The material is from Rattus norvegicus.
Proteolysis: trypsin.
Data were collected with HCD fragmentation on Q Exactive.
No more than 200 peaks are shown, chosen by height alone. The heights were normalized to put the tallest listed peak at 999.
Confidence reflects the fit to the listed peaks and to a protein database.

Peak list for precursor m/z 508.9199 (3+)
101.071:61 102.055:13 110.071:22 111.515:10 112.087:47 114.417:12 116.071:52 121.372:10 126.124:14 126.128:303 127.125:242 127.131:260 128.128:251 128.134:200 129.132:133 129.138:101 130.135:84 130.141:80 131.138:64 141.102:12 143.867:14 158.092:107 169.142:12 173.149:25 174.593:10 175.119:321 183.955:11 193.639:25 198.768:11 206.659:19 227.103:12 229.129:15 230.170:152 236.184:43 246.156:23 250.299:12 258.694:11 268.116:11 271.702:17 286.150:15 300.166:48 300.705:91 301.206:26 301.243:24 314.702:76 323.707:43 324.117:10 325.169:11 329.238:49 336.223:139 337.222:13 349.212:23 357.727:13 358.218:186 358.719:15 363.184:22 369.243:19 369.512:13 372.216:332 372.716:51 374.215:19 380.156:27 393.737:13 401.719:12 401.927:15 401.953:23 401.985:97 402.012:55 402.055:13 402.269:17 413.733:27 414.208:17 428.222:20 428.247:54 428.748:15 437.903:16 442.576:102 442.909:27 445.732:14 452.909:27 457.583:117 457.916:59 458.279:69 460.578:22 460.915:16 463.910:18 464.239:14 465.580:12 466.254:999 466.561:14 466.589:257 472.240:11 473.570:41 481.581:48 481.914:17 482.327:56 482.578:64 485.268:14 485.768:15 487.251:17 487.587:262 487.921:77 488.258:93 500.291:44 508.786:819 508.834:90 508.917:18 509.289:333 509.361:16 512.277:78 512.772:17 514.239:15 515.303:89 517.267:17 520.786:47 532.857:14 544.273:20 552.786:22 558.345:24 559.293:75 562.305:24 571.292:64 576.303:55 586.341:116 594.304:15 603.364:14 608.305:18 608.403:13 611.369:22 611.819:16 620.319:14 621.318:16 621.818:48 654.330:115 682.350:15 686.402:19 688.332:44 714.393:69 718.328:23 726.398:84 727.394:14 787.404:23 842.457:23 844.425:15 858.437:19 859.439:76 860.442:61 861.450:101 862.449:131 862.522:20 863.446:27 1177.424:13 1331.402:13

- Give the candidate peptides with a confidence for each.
  (+229.16)-RIEDM(+15.99)M(+15.99)NQAR (99%)

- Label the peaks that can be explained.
  175.12: y1 +R | 246.16: y2 +A | 374.22: y3 +Q | 488.26: y4 +N | 193.64: b1(2+) +(+229.16)-R | 314.70: b3(2+) +IE | 372.22: b4(2+) +D | 445.73: b5(2+) +M(+15.99) | 158.09: y1-NH3 | 229.13: y2-NH3 | 571.29: y5-CH4SO | 718.33: y6-CH4SO | 482.33: b2-NH3 | 611.37: b3-NH3 | 726.40: b4-NH3 | 487.59: precursor-CH4SO(3+) | 508.92: precursor(3+) | 101.07: immonium Q | 102.06: immonium E | 112.09: immonium R-NH3 | 230.17: intact tag | 126.12: reporter ion | 126.13: reporter ion | 127.13: reporter ion | 127.13: reporter ion | 128.13: reporter ion | 128.13: reporter ion | 129.13: reporter ion | 129.14: reporter ion | 130.14: reporter ion | 130.14: reporter ion | 131.14: reporter ion | 372.72: b4(2+)+i | 487.92: precursor-CH4SO(3+)+i

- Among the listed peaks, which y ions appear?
  y1, y2, y3 and y4.